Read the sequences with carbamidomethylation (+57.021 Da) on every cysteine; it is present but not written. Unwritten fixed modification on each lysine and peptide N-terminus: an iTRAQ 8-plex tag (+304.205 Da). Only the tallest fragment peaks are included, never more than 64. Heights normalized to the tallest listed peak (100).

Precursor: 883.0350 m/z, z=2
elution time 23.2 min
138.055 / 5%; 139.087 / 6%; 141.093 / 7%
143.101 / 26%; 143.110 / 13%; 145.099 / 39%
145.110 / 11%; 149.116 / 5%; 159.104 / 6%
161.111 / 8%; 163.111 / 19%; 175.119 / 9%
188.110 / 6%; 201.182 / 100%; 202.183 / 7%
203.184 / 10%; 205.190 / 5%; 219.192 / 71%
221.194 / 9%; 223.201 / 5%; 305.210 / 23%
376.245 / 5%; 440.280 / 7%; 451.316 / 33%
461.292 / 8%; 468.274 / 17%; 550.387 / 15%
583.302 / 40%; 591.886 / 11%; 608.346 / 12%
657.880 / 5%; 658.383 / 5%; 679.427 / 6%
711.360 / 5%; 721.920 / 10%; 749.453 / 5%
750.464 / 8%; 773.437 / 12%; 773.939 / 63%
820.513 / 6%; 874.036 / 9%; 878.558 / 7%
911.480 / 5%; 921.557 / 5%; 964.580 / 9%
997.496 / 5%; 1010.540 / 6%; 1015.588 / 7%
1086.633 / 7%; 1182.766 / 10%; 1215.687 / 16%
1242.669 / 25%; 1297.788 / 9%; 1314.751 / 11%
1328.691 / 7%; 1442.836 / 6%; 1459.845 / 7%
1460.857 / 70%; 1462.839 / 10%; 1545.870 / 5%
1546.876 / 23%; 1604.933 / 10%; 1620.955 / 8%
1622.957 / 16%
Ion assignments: 451.316 is y1 +K; 550.387 is y2 +V; 679.427 is y3 +E; 750.464 is y4 +A; 1182.766 is y5 +K; 591.886 is y5²⁺; 1297.788 is y6 +D; 468.274 is b1 +Y; 583.302 is b2 +D; 1015.588 is b3 +K; 1086.633 is b4 +A; 1215.687 is b5 +E; 608.346 is b5²⁺; 1314.751 is b6 +V; 657.880 is b6²⁺; 440.280 is a1; 874.036 is prec-H2O²⁺; 305.210 is cleaved tag; 658.383 is b6²⁺ isotope
Leading candidate: YDKAEVK (near certain, 99%)
PTMs: only the fixed ones | Precursor mass error: +0.3 ppm | Intensity explained: 26% | Cleavages seen: 6 of 6 | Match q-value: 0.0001 | Residues whose order the peaks leave open: none

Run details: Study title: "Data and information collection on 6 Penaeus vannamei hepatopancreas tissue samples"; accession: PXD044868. The sample material stems from Penaeus vannamei. Experimental condition: material: hepatopancreas; treatment: white spot syndrome virus infection; time: 12 h post infection. The peptides result from digestion with trypsin. Tandem mass spectra were obtained on Q Exactive HF.